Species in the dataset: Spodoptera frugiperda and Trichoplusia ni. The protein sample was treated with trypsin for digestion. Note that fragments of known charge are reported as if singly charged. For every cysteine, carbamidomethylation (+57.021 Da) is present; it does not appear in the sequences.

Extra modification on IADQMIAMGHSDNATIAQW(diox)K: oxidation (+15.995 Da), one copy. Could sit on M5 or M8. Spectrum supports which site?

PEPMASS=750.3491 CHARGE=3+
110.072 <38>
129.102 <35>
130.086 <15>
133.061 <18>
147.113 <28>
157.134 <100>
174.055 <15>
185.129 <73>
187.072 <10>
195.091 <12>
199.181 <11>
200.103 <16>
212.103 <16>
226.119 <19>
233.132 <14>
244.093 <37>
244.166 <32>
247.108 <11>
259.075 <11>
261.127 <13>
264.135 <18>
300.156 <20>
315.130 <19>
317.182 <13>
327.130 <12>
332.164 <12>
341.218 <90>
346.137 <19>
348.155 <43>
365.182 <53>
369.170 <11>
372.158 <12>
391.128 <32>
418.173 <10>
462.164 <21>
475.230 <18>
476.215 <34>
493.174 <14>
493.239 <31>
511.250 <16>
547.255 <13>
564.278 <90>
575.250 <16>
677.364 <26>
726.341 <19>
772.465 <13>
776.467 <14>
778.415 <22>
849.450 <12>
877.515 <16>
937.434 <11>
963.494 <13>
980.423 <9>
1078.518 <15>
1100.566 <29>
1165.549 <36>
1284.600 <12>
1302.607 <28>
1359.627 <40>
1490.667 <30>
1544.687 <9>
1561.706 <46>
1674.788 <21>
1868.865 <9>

The site of modification is M5; the peptide is IADQM(ox)IAMGHSDNATIAQW(diox)K. Agreement with y13 at 1490.667, y14 at 1561.706 and y15 at 1674.788 is found for M5 but not for M8.

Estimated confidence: probable, 90%
Annotation: y1 (147.113) | y2 (365.182) | y3 (493.239) | y4 (564.278) | y5 (677.364) | y6 (778.415) | y7 (849.450) | y8 (963.494) | y9 (1078.518) | y10 (1165.549) | y11 (1302.607) | y12 (1359.627) | y13 (1490.667) | y14 (1561.706) | y15 (1674.788) | b2 (185.129) | b3 (300.156) | b5 (575.250) | y1-H2O (129.102) | y1-NH3 (130.086) | y2-NH3 (348.155) | y3-H2O (475.230) | y3-NH3 (476.215) | y4-NH3 (547.255) | y11-H2O (1284.600) | y14-NH3 (1544.687) | b5-CH4SO (511.250) | a2 (157.134) | int. AD (187.072) | int. AQ (200.103) | int. M(ox)I-CO (233.132) | int. DQ (244.093) | int. M(ox)I (261.127) | int. ADQ (315.130) | int. M(ox)IA (332.164) | int. DQM(ox) (391.128) | int. AQW(diox) (418.173) | int. ADQM(ox) (462.164) | imm H (110.072)